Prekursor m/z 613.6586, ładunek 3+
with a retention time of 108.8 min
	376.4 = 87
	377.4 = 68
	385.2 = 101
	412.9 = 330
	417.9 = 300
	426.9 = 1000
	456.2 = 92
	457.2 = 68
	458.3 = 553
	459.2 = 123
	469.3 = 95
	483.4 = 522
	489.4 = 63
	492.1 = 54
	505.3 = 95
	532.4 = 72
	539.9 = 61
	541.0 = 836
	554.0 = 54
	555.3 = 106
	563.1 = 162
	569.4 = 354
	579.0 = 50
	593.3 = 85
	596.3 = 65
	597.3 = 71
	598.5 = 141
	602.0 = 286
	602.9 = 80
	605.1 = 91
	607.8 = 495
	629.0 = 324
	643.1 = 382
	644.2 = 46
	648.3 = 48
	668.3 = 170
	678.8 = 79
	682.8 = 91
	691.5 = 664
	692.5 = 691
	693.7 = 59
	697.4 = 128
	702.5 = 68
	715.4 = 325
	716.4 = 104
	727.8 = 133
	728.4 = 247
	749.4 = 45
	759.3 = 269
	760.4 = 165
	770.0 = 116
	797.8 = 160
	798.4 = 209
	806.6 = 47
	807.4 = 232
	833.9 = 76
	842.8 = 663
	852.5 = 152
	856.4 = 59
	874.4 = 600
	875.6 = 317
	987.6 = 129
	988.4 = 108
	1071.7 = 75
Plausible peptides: {"[TMT6plex]-IDLGSHIDGFVATGAH": "99%"}
Modifications: a TMT 6/10/11-plex tag on the N-terminus | Mass error: +0.8 ppm | Explained intensity: 71% | Bond coverage: 11 of 15 | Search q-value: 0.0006 | From protein: ERBB-3 BINDING PROTEIN 1 (PAPYR_8289, A0ABQ8UAZ9) | Residues: 192-207 | Measured neutral mass: 1837.954 Da | Specificity: one end was not made by the enzyme | Order taken from the database: I1-D2, L3-S5, T13-G14
Identified fragments:
385.2 y4+
456.2 y5+
555.3 y6+
702.5 y7+
759.3 y8+
874.4 y9+
987.6 y10+
563.1 y11++
691.5 y14++
458.3 b2+
715.4 b5+
852.5 b6+
426.9 b6++
483.4 b7++
541.0 b8++
569.4 b9++
643.1 b10++
692.5 b11++
727.8 b12++
807.4 b14++
842.8 b15++
856.4 y9-H2O+
554.0 y11-H2O++
597.3 y12-H2O++
697.4 b5-H2O+
607.8 parent-H2O+++
459.2 b2+ isotope
716.4 b5+ isotope
760.4 y8+ isotope
875.6 y9+ isotope

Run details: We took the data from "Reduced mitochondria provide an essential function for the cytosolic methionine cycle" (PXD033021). Sample species: Paratrimastix pyriformis. The sample: material: cells; tmt channels: differential centrifugation subcellular fractions (LOPIT). The protease used was trypsin. The peptide ions were fragmented by CID; the mass spectrometer was Orbitrap Fusion. Fragment m/z values are accurate only to about 0.5.